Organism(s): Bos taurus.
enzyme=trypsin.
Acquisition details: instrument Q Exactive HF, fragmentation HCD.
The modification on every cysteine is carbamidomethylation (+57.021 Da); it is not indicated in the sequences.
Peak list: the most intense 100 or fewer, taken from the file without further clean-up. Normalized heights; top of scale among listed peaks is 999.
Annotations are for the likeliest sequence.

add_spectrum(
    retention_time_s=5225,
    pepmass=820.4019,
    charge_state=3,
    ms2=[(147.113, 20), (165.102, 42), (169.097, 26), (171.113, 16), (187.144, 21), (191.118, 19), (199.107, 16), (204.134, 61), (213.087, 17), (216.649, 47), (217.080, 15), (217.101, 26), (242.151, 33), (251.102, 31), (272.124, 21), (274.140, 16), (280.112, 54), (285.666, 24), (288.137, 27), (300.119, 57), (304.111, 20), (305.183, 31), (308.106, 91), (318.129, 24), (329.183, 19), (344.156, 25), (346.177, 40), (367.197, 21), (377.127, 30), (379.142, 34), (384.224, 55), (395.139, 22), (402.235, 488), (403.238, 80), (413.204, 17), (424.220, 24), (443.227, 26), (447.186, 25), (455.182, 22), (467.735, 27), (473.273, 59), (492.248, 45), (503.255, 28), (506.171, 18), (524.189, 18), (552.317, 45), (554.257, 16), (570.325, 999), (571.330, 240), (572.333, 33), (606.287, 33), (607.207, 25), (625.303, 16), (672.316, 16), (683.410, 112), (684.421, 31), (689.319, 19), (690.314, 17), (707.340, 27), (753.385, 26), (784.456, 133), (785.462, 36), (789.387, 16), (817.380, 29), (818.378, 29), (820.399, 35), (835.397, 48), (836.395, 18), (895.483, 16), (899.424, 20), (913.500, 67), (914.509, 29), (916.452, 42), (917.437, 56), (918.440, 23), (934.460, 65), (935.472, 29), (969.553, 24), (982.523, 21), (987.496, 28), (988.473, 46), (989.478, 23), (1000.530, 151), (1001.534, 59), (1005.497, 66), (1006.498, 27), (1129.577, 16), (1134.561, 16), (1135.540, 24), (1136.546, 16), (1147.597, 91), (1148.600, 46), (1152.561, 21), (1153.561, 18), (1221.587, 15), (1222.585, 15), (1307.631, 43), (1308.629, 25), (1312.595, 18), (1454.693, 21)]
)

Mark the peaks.
y1+ at 147.113, y2+ at 204.134, y3+ at 305.183, y4+ at 402.235, y5+ at 473.273, y6+ at 570.325, y6++ at 285.666, y7+ at 683.410, y8+ at 784.456, y9+ at 913.500, y10+ at 1000.530, y11+ at 1147.597, y12+ at 1307.631, y13+ at 1454.693, b2+ at 251.102, b4+ at 492.248, b5+ at 606.287, b6+ at 707.340, b7+ at 835.397, b8+ at 934.460, b9+ at 1005.497, b10+ at 1152.561, b11+ at 1312.595, y4-H2O+ at 384.224, y6-H2O+ at 552.317, y9-H2O+ at 895.483, y10-H2O+ at 982.523, y11-H2O+ at 1129.577, b3-H2O+ at 346.177, b6-H2O+ at 689.319, b6-NH3+ at 690.314, b7-H2O+ at 817.380, b7-NH3+ at 818.378, b8-H2O+ at 916.452, b8-NH3+ at 917.437, b9-H2O+ at 987.496, b9-NH3+ at 988.473, b10-H2O+ at 1134.561, b10-NH3+ at 1135.540, precursor+++ at 820.399, int(PA) at 169.097, int(VA) at 171.113, int(PT) at 199.107, int(SE) at 217.080, int(IQ) at 242.151, int(FC-CO) at 280.112, int(SET-H2O) at 300.119, int(FC) at 308.106, int(SET) at 318.129, int(SIQ) at 329.183, int(QNT) at 344.156, int(PAPT) at 367.197, int(CFS-H2O) at 377.127, int(AFC) at 379.142, int(CFS) at 395.139, int(PAPTG) at 424.220, int(SIQN) at 443.227, y4+ iso1 at 403.238, y6+ iso1 at 571.330, y6+ iso2 at 572.333, y8+ iso1 at 785.462, b7+ iso1 at 836.395, y9+ iso1 at 914.509, b8-NH3+ iso1 at 918.440, b9-NH3+ iso1 at 989.478, y10+ iso1 at 1001.534, b9+ iso1 at 1006.498, b10-NH3+ iso1 at 1136.546, y11+ iso1 at 1148.600, b10+ iso1 at 1153.561, y12+ iso1 at 1308.629

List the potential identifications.
YSIQNTQVAFCFSETIPAPTGK
Confidence in the match: 99%
Runners-up: none